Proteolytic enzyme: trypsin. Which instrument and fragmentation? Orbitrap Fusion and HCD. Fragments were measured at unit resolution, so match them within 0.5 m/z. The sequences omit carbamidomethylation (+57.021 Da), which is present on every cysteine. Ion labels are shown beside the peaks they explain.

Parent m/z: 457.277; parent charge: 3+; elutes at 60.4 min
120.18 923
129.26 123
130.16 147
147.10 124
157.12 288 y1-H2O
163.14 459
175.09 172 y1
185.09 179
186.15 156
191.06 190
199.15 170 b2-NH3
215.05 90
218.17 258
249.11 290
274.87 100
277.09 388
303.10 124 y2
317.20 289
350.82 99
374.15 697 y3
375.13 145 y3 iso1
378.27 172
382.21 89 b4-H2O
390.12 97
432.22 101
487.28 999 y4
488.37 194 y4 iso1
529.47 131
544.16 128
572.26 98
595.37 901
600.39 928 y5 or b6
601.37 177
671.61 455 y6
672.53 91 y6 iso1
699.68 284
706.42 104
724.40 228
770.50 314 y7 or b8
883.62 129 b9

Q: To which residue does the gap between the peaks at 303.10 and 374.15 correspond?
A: The difference is 71.05, which corresponds to alanine (A), residue mass 71.04.

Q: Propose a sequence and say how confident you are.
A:
1. KSLAEAVALIAQR | high

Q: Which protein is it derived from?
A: Efflux transporter periplasmic adaptor subunit (BK022_05505, A0A1S1P8C5), residues 116 to 128 (shared; other genes: 2).

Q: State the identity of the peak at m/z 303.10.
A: The peak at m/z 303.10 comes from y2, that is, the last 2 residues (QR), charge 1+.